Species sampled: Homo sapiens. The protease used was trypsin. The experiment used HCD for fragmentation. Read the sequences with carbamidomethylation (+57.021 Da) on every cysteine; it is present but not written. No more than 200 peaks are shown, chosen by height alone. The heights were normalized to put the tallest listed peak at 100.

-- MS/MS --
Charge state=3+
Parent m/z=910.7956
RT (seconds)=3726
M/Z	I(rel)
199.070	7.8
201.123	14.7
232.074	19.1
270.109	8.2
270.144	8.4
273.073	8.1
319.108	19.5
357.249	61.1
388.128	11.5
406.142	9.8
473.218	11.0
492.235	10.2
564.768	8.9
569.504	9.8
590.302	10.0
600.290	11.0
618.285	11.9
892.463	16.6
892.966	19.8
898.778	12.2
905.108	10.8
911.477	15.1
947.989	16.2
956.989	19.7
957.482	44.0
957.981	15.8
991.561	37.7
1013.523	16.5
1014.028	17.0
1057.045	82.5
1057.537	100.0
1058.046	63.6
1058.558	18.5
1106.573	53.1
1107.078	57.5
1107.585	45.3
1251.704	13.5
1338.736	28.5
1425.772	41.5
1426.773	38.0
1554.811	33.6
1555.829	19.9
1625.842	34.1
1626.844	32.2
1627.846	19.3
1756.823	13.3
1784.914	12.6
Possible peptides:
1) [Carbamyl]-MGSSLVSIESAAESSFLSYRVEPLK	99%
Precursor error: +2.5 ppm
Matched intensity: 67%
Cleavages seen: 15 of 24
From protein: Macrophage mannose receptor 1 (MRC1, P22897)
Position in protein: 1266-1290
Measured neutral mass: 2729.365 Da
Residues the ladder does not order: M1-G2, S10-A11, F16-L17, S18-E22, P23-K25
Fragment assignments:
201.123 internal-SL
232.074 b2
319.108 b3
357.249 y3
388.128 b4-H2O
406.142 b4
600.290 b6-H2O
618.285 b6
892.463 y16 2+
892.966 y16 2+ M+1
905.108 parent-NH3 3+
947.989 y17-H2O 2+
956.989 y17 2+
991.561 y8
1013.523 y18 2+
1014.028 y18 2+ M+1
1057.045 y19 2+
1106.573 y20 2+
1107.078 y20 2+ M+1
1107.585 y20 2+ M+2
1251.704 y10
1338.736 y11
1425.772 y12
1426.773 y12 M+1
1554.811 y13
1625.842 y14
1626.844 y14 M+1
1627.846 y14 M+2